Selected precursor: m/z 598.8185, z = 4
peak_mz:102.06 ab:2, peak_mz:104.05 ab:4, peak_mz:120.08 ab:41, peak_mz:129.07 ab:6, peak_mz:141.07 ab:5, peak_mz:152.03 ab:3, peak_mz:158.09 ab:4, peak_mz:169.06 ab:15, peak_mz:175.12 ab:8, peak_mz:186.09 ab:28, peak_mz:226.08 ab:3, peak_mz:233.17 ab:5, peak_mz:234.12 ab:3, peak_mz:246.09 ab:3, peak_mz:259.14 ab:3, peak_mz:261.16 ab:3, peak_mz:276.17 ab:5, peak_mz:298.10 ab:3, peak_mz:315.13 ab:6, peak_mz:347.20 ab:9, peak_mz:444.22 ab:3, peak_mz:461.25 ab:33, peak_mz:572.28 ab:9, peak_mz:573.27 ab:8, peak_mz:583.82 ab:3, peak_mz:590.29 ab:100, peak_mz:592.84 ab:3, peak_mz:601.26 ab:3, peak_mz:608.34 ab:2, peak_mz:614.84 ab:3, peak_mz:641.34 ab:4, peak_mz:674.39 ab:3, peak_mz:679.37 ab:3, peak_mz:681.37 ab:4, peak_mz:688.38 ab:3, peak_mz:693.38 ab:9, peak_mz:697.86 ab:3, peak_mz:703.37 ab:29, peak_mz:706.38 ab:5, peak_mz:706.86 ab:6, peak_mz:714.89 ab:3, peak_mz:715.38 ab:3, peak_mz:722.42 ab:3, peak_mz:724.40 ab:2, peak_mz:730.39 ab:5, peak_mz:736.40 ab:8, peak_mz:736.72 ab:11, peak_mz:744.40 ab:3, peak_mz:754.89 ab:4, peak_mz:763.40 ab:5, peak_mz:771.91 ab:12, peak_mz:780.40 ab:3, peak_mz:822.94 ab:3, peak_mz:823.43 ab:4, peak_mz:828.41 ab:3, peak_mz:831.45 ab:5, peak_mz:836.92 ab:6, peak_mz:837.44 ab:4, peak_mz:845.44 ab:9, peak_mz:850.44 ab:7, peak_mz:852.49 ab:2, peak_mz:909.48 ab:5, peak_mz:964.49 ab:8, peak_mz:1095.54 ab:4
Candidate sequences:
  GQEPLRIDKFLMNFIENATR (confidence 0.99)
Modified residues: none; Theoretical neutral mass: 2391.2369 Da; Precursor error: +3.3 ppm; Share of listed intensity explained: 79%; Protein match: Pseudouridine synthase (Celly_0563, F0RAK5); Protein positions: 25-44; Species: Cellulophaga lytica; Measured neutral mass: 2391.245 Da
Peak identities: immonium E (102.06) | immonium M (104.05) | immonium F (120.08) | a2 (158.09) | b2-17 (169.06) | y1 (175.12) | b2 (186.09) | int. FL-28 (233.17) | int. MN (246.09) | y2-17 (259.14) | int. FL (261.16) | y2 (276.17) | b3-17 (298.10) | b3 (315.13) | y3 (347.20) | y4-17 (444.22) | y4 (461.25) | y5-18 (572.28) | y5-17 (573.27) | b10-18(2+) (583.82) | y5 (590.29) | b6 (681.37) | y17(3+) (693.38) | y6 (703.37) | b12(2+) (714.89) | b12(2+) isotope (715.38) | y18(3+) (736.40) | b13-17(2+) (763.40) | b13(2+) (771.91) | b14-17(2+) (836.92) | b14(2+) (845.44) | y7 (850.44) | b8 (909.48) | y8 (964.49) | y9 (1095.54)

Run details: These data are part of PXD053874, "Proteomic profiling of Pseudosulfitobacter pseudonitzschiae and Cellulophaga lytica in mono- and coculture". Species listed for the study: Cellulophaga lytica and Pseudosulfitobacter pseudonitzschiae. Experimental condition: material: cells from agar colonies; medium: RMAR agar (1.2% agar). Protease for the digest: trypsin. Acquisition: HCD on Orbitrap Exploris 480.